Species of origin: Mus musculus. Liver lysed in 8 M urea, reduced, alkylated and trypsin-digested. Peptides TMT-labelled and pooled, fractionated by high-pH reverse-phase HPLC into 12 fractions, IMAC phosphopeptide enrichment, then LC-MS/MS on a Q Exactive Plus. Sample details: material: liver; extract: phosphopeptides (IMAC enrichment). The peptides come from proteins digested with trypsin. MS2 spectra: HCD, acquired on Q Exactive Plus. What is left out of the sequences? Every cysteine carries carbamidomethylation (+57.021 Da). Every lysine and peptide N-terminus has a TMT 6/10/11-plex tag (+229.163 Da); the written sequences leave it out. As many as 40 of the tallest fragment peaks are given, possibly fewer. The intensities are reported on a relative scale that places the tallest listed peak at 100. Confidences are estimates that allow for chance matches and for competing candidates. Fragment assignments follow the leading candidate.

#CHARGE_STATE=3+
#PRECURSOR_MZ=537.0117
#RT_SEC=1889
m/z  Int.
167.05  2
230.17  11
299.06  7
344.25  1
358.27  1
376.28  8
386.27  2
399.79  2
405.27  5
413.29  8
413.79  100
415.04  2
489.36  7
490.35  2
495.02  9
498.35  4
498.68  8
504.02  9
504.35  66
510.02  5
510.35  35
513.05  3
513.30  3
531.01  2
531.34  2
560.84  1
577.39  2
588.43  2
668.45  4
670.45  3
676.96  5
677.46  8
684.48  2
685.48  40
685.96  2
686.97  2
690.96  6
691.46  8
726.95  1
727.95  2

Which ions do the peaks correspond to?
413.79: b3-98^2, 504.35: parent-98^3, 685.48: y4, 230.17: tag ion, 376.28: y1, 489.36: y2, 668.45: y4-17, 531.34: parent-18^3 M+1, 531.01: parent-18^3, 588.43: y3, 386.27: b1, 560.84: b5^2

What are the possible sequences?
1. RKT[+79.9663]PVLK (near certain, 99%)